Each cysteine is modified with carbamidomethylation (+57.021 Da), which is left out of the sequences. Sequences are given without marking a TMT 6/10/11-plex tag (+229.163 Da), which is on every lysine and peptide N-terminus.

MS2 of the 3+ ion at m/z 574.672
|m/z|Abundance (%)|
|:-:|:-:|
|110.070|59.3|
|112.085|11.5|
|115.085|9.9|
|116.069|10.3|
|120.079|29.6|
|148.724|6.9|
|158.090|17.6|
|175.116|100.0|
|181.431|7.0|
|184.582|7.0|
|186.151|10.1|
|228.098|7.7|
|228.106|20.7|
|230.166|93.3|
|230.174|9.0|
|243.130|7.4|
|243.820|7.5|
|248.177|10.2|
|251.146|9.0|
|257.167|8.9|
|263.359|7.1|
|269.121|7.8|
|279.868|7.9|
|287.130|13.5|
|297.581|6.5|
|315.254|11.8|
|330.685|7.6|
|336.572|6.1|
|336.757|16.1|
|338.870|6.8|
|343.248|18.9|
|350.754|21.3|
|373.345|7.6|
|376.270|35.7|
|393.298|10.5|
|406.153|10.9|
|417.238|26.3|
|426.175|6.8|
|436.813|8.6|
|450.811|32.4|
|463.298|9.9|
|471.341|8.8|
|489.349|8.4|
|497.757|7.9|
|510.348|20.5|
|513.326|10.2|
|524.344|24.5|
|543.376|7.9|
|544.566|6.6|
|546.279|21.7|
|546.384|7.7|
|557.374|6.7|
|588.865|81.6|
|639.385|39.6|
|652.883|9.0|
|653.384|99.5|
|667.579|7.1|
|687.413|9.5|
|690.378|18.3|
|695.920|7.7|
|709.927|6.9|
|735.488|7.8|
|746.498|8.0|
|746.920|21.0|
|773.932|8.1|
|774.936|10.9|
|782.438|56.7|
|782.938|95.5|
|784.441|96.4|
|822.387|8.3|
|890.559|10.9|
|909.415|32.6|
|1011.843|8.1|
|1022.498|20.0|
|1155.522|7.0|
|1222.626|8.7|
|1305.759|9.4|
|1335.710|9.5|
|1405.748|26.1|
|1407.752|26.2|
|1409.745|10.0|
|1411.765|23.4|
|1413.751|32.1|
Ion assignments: 175.12 (y1 +R) | 417.24 (y3 +IE) | 546.28 (y4 +E) | 822.39 (y6 +FE) | 909.42 (y7 +S) | 1022.50 (y8 +L) | 690.38 (y9^2 +K) | 343.25 (b1 +L) | 350.75 (b2^2 +K) | 450.81 (b4^2 +LS) | 524.34 (b5^2 +F) | 588.87 (b6^2 +E) | 1305.76 (b7 +E) | 653.38 (b7^2) | 709.93 (b8^2 +I) | 158.09 (y1-NH3) | 287.13 (y2-NH3) | 315.25 (a1) | 406.15 (FEE internal) | 112.09 (R-NH3 immonium) | 120.08 (F immonium) | 230.17 (whole tag)
Suggested sequence: LKLSFEEIER
How sure: 99%
Competing matches: -
Modified residues: only the fixed ones
Monoisotopic mass: 1721.0129 Da
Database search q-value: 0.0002

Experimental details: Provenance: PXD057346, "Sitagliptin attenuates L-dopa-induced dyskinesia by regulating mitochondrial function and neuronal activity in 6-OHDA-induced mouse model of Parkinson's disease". Species: Mus musculus. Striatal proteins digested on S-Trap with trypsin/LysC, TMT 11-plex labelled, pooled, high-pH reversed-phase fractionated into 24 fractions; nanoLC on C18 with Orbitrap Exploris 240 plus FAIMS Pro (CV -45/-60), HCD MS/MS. Proteins were cut into peptides with trypsin. The measurements used Orbitrap Exploris 240 as the mass spectrometer and HCD for fragmentation.